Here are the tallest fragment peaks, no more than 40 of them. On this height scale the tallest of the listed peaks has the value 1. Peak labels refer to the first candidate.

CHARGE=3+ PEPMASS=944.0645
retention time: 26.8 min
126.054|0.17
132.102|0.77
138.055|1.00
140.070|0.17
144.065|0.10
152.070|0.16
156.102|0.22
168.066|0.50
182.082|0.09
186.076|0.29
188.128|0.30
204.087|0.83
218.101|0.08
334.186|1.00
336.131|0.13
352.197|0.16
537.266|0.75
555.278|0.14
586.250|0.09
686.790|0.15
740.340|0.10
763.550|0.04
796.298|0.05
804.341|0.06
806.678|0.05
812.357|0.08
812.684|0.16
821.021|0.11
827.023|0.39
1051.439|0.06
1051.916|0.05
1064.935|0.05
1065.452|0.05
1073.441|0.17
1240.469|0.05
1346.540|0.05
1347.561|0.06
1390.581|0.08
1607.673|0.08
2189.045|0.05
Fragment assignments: no ion series assigned
Peptide: unassigned
Precursor neutral mass: 2829.172 Da

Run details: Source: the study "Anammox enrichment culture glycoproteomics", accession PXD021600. Species listed for the study: Candidatus Kuenenia stuttgartensis and Candidatus Brocadia sapporoensis. The sample: material: enrichment culture biomass. The proteins had been digested by trypsin. Acquisition: HCD on Q Exactive.